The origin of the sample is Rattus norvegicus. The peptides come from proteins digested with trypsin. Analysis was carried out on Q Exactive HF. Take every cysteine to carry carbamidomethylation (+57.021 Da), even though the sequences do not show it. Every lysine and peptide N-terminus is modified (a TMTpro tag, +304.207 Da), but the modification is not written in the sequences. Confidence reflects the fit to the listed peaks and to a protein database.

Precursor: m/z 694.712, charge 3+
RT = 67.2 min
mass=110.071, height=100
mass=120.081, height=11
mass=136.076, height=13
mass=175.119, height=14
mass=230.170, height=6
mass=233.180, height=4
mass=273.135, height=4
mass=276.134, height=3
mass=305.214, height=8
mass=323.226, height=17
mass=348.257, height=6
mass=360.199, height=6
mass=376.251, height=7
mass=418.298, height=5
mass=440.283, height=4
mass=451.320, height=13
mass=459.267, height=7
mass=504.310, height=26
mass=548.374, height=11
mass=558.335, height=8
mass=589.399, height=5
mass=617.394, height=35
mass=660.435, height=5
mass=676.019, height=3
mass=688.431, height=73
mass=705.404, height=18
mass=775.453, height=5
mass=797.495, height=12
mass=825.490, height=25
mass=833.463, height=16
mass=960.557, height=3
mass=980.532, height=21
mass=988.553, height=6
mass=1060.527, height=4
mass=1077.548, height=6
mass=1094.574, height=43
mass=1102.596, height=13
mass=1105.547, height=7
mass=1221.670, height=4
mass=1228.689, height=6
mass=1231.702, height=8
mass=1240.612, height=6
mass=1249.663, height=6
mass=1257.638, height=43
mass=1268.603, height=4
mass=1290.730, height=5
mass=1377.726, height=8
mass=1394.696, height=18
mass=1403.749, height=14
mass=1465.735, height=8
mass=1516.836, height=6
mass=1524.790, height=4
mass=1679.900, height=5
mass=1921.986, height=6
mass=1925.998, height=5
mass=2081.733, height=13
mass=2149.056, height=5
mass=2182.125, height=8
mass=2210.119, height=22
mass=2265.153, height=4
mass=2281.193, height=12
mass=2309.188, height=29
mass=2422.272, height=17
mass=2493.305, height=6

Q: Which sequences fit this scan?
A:
- AQLAHYNFQFVVGQR	99%

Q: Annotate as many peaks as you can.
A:
m/z 175.119: y1
m/z 360.199: y3
m/z 459.267: y4
m/z 558.335: y5
m/z 705.404: y6
m/z 833.463: y7
m/z 980.532: y8
m/z 1094.574: y9
m/z 1257.638: y10
m/z 1394.696: y11
m/z 1465.735: y12
m/z 376.251: b1
m/z 504.310: b2
m/z 617.394: b3
m/z 688.431: b4
m/z 825.490: b5
m/z 988.553: b6
m/z 1102.596: b7
m/z 1249.663: b8
m/z 1377.726: b9
m/z 1524.790: b10
m/z 1077.548: y9-17
m/z 1240.612: y10-17
m/z 348.257: a1
m/z 589.399: a3
m/z 660.435: a4
m/z 797.495: a5
m/z 960.557: a6
m/z 1221.670: a8
m/z 276.134: int FQ
m/z 110.071: immonium H
m/z 120.081: immonium F
m/z 136.076: immonium Y
m/z 305.214: tag ion

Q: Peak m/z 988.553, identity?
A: For m/z 988.553, the assignment is b6: the first 6 residues (AQLAHY), charge 1+.

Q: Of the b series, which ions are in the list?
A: b1, b2, b3, b4, b5, b6, b7, b8, b9 and b10.